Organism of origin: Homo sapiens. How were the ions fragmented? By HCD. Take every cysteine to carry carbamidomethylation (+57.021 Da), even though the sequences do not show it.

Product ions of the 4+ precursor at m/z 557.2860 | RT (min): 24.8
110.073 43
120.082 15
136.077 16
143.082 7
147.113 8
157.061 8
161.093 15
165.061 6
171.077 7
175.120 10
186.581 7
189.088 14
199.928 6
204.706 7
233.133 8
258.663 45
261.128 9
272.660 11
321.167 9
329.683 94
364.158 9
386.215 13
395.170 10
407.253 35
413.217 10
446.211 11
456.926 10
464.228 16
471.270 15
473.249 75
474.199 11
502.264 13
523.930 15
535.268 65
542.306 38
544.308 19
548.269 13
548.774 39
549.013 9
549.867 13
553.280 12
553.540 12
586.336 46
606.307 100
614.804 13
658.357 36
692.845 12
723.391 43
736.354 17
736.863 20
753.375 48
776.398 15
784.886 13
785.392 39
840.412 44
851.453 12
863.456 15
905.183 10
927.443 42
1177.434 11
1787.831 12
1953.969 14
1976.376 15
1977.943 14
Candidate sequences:
- RHLHNPSSGQNFQHLSPNR: 99%
Formula: C94H144N36O28
Calculated mass: 2225.0951 Da
Share of listed intensity explained: 41%
Bonds covered: 12 of 18
Source protein: Ankyrin repeat domain-containing protein 55 (ANKRD55, Q3KP44)
Organism: Homo sapiens
Observed mass: 2225.115 Da
Order not fixed by the main ion series: R1-L3, S8-N11, P17-N18
Peaks accounted for:
110.073 immonium H
120.082 immonium F
175.120 y1
272.660 b4(2+)
321.167 b5-17(2+)
329.683 b5(2+)
386.215 y3
407.253 b3
413.217 b7-17(2+)
473.249 y4
544.308 b4
548.269 y9-17(2+)
548.774 b10-18(2+)
586.336 y5
614.804 b11(2+)
658.357 b5
692.845 y12(2+)
723.391 y6
736.354 y13(2+)
784.886 y14(2+)
851.453 y7